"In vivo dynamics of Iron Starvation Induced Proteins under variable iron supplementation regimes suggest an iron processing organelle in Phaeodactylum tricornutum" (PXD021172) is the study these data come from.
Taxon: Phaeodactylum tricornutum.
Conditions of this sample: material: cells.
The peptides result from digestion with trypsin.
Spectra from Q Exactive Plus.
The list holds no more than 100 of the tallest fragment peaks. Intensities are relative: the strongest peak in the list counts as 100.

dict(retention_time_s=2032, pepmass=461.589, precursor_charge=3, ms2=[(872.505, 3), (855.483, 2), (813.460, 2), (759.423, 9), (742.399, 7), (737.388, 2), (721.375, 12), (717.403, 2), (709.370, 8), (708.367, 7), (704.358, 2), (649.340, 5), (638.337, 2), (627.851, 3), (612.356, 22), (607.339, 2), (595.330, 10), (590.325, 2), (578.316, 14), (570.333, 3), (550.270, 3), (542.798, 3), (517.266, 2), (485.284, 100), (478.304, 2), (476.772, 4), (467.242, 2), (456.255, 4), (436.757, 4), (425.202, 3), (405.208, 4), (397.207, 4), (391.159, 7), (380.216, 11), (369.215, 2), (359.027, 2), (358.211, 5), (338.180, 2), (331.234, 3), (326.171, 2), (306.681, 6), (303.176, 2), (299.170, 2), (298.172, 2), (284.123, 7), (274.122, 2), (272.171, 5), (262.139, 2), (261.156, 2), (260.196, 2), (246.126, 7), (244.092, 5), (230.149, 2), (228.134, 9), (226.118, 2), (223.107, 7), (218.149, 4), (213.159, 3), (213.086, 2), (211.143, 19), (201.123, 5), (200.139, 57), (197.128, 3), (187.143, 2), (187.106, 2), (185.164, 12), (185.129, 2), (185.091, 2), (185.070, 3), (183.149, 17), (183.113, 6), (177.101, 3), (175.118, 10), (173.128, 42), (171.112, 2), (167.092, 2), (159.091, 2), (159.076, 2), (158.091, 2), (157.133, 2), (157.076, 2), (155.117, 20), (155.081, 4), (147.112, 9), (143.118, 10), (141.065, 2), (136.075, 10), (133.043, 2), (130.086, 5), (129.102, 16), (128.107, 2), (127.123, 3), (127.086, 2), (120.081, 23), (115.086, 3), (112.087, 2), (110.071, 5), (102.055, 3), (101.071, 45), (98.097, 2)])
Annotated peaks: y1 (175.118); y2 (272.171); y5 (612.356); y5 2+ (306.681); y6 (759.423); y6 2+ (380.216); y7 (872.505); y7 2+ (436.757); y8 2+ (485.284); y9 2+ (542.798); y10 2+ (578.316); y11 2+ (627.851); b2 (228.134); b3 (299.170); y1-NH3 (158.091); y5-NH3 (595.330); y5-NH3 2+ (298.172); y6-NH3 (742.399); y7-NH3 (855.483); y8-NH3 2+ (476.772); a1 (101.071); a2 (200.139); int. VA-CO (143.118); int. VA (171.112); int. PL-CO (183.149); int. PS (185.091); int. PL (211.143); int. DP (213.086); int. ADP (284.123); int. DPL (326.171); int. PLF (358.211); int. ADPL (397.207); immonium R-NH3 (112.087); immonium F (120.081)
Top candidate: [+57.0215]-AVADPLFPSRPR
How sure: strong
Theoretical neutral mass: 1381.7466 Da | Intensity explained: 59% | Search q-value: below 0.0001 | Protein match: 60S ribosomal protein L7a (PHATRDRAFT_23079, B7GA10) | Order not fixed by the main ion series: P8-R10